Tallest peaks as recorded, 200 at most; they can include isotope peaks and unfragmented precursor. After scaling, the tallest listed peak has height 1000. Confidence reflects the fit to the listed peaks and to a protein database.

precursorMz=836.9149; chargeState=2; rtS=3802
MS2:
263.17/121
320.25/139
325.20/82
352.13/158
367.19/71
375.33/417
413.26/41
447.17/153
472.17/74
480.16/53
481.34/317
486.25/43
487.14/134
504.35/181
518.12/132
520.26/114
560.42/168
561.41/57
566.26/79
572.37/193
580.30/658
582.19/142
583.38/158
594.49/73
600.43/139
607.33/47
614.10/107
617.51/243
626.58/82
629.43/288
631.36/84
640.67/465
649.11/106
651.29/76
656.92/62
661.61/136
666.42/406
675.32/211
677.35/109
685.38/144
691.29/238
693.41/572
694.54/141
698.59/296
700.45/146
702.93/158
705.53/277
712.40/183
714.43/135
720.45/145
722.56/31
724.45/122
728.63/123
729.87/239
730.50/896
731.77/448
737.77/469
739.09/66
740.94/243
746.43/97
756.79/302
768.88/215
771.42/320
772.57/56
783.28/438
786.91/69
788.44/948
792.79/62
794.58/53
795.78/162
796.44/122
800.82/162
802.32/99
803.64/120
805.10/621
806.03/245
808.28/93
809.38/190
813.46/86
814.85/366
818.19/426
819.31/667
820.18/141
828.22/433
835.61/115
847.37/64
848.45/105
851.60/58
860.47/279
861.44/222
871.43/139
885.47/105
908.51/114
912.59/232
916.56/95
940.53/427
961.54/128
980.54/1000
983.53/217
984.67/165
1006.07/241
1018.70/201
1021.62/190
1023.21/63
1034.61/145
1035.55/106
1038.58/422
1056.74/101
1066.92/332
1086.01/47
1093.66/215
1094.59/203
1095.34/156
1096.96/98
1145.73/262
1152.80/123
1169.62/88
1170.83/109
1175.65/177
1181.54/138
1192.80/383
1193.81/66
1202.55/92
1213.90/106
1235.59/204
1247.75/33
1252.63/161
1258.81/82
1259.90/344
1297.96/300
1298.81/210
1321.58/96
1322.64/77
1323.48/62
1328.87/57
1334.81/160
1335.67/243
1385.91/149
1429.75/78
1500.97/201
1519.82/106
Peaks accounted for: y3 +EAR 375.33 | y4 +E 504.35 | y5 +I 617.51 | y8 +DM(+15.99)T 980.54 | y9 +L 1093.66 | y10 +V 1192.80 | y11 +E 1321.58 | y11++ 661.61 | b3 +TIH 352.13 | b4 +E 481.34 | b5 +V 580.30 | b6 +L 693.41 | b9 +DM(+15.99)T 1056.74 | b10 +I 1169.62 | y4-H2O 486.25 | y5-NH3 600.43 | y6-H2O 700.45 | y7-H2O 847.37 | b6-H2O 675.32 | b9-H2O 1038.58 | precursor-H2O++ 828.22 | b6 isotope 694.54 | y10 isotope 1193.81 | y11 isotope 1322.64
Top hit: TIHEVLDM(+15.99)TIEEAR (prob. 99%)
Mods: oxidation on M8
Error: +0.9 ppm
Bonds covered: 7 of 13
Measured neutral mass: 1671.815 Da

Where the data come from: Digested with trypsin. Method used for fragmentation: CID. MS2 resolution: low (0.5 m/z tolerance).